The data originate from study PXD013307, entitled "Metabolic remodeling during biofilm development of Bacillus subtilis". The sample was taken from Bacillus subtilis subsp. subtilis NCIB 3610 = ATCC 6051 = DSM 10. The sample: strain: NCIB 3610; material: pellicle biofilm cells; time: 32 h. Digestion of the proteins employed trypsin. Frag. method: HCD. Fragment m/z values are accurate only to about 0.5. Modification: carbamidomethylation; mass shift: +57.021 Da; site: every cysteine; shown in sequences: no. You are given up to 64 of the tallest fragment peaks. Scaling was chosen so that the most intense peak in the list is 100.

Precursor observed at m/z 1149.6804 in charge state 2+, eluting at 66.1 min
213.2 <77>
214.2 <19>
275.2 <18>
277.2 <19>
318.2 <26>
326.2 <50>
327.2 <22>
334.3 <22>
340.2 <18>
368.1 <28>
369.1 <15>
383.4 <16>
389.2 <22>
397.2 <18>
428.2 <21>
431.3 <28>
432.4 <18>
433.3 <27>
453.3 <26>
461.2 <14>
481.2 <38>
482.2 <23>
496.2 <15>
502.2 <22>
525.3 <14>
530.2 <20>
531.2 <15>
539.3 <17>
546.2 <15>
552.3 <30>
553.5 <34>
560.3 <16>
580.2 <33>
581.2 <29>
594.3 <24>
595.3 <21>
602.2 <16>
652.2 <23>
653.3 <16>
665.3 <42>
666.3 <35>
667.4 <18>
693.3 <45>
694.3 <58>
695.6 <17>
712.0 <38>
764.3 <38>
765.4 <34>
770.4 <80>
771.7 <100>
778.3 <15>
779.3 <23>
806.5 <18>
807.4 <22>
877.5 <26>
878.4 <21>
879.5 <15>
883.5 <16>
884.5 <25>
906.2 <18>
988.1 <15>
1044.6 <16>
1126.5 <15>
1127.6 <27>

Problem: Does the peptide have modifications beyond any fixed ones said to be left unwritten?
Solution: None.

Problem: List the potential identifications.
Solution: LVIYGFLAPVVNELPIEGVKK [secure, 99%]

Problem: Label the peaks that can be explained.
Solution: y(7) at 770.4, b(2) at 213.2, b(3) at 326.2, b(6) at 693.3, y(4) at 431.3, b(8) at 877.5, b(7) at 806.5, y(2) at 275.2, y(5) at 560.3, y(8) at 883.5, y(10) at 1126.5, b(5) at 546.2

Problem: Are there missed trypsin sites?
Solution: After K20; 1 in total.

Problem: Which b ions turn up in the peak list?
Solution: b2, b3, b5, b6, b7 and b8.

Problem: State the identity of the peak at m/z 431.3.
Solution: m/z 431.3 represents y(4), namely the last 4 residues (GVKK), charge 1+.